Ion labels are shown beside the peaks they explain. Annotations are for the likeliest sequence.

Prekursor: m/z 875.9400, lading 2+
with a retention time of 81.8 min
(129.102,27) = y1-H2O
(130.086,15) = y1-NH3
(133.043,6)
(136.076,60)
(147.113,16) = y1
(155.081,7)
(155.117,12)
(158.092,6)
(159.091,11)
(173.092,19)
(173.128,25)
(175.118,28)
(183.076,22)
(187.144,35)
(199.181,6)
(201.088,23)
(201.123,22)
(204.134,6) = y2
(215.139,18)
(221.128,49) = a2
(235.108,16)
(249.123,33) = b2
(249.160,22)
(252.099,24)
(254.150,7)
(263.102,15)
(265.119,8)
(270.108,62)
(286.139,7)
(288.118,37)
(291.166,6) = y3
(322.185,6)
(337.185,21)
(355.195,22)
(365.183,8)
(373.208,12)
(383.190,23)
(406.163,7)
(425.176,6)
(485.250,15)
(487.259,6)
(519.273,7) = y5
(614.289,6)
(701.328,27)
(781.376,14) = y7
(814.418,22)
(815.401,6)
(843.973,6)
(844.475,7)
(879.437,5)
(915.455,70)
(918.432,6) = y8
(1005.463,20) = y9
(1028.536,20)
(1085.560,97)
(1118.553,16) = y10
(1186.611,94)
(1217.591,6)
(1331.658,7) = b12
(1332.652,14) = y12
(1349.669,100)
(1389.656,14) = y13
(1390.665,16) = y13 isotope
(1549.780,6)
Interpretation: TFIGDVISHFDVESGK (prob. 99%)
Modified residues: none
Calculated monoisotopic mass: 1749.8574 Da
Precursor error: +4.6 ppm
Bond coverage: 12 of 15
Stretches of unproven order: T1-F2, D5-V6, F10-D11
Likely interfering peptide: EASIYTGITLSEYFR (2+, m/z 875.44): y1 = 175.118, b2 = 201.088, b3 = 288.118, y2 = 322.185, y3 = 485.250, y4 = 614.289, y5 = 701.328, y7 = 915.455, y8 = 1028.536, y9 = 1085.560, y10 = 1186.611, y11 = 1349.669, y13 = 1549.780

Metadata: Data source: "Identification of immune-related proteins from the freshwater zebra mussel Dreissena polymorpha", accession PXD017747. Sample origin: Dreissena polymorpha. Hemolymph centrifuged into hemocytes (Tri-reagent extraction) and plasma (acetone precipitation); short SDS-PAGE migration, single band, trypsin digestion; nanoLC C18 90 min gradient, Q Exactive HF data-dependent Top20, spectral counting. Proteolysis: trypsin. Measured on Q Exactive HF.